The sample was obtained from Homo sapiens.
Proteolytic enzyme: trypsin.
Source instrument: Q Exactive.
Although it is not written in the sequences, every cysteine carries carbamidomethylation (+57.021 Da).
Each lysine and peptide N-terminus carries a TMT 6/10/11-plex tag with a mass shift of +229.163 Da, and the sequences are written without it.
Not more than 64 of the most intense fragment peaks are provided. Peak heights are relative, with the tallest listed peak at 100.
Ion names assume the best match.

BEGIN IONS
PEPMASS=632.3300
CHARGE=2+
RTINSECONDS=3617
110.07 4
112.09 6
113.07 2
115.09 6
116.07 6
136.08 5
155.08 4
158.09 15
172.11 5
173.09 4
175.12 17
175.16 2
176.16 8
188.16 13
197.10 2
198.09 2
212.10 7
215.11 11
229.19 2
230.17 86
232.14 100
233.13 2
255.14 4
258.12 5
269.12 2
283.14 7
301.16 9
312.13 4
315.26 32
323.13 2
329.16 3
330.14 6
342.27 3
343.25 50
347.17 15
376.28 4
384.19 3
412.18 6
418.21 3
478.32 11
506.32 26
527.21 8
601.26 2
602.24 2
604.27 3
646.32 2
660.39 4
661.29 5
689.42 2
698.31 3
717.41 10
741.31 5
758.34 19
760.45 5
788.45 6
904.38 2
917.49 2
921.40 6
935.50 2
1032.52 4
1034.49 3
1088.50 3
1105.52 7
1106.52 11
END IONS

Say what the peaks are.
y1 (175.12), y2 (232.14), y3 (347.17), y6 (604.27), y7 (661.29), y8 (758.34), y9 (921.40), b1 (343.25), b2 (506.32), b4 (660.39), b5 (717.41), b6 (788.45), b7 (917.49), b8 (1032.52), y1-17 (158.09), y2-17 (215.11), y3-18 (329.16), y3-17 (330.14), y8-17 (741.31), y9-17 (904.38), a1 (315.26), a2 (478.32), a5 (689.42), a6 (760.45), int PG (155.08), int PGG (212.10), int PGGA (283.14), int PGGAE (412.18), int PGGAEN[Deamidated] (527.21), imm. R-17 (112.09), imm. Y (136.08), intact tag (230.17)

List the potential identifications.
LYPGGAEN[Deamidated]GR, confident, 99%